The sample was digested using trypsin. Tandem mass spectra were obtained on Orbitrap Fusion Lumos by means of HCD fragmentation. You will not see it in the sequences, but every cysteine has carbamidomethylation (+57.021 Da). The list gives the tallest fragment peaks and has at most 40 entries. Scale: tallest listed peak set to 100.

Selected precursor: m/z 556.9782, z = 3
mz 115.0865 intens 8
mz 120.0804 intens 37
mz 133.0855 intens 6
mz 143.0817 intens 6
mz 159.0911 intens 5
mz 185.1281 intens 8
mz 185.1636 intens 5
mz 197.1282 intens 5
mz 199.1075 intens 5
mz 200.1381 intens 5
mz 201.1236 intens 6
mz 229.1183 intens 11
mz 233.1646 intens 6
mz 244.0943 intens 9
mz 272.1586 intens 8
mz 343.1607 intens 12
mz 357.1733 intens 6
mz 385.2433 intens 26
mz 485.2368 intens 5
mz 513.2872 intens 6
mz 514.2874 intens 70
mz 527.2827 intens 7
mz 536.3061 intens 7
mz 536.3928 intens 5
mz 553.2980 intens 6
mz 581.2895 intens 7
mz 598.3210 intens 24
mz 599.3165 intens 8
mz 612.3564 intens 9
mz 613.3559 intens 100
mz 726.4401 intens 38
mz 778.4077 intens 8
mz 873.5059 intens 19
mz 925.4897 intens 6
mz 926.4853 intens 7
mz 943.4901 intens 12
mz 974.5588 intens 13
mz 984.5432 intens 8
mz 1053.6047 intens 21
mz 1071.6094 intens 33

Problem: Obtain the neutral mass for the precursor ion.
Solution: 1667.913 Da, found by subtracting 1.00728 from the m/z and multiplying the difference by 3.

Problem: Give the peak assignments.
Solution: 185.1281 -> y1 +R[Label:13C(6)15N(4)], 272.1586 -> y2 +S, 385.2433 -> y3 +L, 514.2874 -> y4 +E, 613.3559 -> y5 +V, 726.4401 -> y6 +L, 873.5059 -> y7 +F, 974.5588 -> y8 +T, 1071.6094 -> y9 +P, 536.3061 -> y9^2, 143.0817 -> b2 +AA, 485.2368 -> b5 +VEN, 598.3210 -> b6 +L, 943.4901 -> b9 +PTF, 1053.6047 -> y9-H2O, 581.2895 -> b6-NH3, 778.4077 -> b8-H2O, 115.0865 -> a2, 199.1075 -> internal PT, 201.1236 -> internal LS, 229.1183 -> internal VE, 244.0943 -> internal EN, 343.1607 -> internal VEN, 120.0804 -> imm(F)

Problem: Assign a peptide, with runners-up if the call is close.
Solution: AAVENLPTFLVELSR[Label:13C(6)15N(4)]
P(correct): 99%